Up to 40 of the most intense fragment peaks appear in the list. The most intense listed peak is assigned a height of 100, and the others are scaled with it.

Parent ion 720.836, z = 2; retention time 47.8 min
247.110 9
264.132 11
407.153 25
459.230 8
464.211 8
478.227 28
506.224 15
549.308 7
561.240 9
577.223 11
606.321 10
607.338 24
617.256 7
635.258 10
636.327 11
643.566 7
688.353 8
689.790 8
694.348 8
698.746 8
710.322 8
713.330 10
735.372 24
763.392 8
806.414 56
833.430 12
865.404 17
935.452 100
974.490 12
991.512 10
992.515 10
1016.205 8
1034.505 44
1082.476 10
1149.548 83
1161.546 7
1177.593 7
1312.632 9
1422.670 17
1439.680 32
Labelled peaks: 549.31 y(5) | 606.32 y(6) +G | 735.37 y(7) +E | 806.41 y(8) +A | 935.45 y(9) +E | 1034.51 y(10) +V | 1149.55 y(11) +D | 1312.63 y(12) +Y | 407.15 b(3) +(cam)-AYD | 506.22 b(4) +V | 635.26 b(5) +E | 459.23 y(9)-H2O++ | 617.26 b(5)-H2O | 264.13 a(2) | 478.23 a(4)
Peptide candidates:
  (cam)-AYDVEAEGGVAFR (more likely than not)
Measured neutral mass: 1439.657 Da

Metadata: The enzyme used for digestion was trypsin. The peptides were measured on timsTOF Pro.